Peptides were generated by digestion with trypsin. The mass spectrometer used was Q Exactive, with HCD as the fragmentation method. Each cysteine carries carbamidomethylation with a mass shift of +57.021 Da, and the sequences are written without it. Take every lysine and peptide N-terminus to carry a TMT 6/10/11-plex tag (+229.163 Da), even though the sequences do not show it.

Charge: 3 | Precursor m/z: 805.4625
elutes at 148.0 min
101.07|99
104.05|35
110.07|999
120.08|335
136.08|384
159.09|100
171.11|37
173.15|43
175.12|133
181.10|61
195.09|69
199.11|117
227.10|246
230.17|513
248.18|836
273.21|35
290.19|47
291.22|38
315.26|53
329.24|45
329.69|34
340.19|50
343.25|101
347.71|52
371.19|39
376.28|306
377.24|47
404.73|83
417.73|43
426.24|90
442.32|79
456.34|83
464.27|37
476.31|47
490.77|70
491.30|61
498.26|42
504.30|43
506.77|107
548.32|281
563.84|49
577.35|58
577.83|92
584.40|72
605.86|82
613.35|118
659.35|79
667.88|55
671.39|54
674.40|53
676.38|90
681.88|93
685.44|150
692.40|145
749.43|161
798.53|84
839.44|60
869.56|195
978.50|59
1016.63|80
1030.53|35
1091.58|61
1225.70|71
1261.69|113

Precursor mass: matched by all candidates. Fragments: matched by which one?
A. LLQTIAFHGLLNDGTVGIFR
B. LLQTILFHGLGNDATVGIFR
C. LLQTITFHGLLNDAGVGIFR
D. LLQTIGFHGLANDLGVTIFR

Answer: A
Looking at matched b and y ions, we get 14 for A, 7 for B, 7 for C and 7 for D.

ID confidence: very strong
Peaks accounted for: immonium H 110.07; tag ion 230.17; immonium F 120.08; b6 869.56; y7 749.43; b4 685.44; y1 175.12; y12 1261.69; b1 343.25; immonium Q 101.07; b5 798.53; b2 456.34; b9 2+ 605.86; b7 1016.63; b3 584.40; y10 1091.58; y9 978.50; b8 2+ 577.35; y6-H2O 674.40; a1 315.26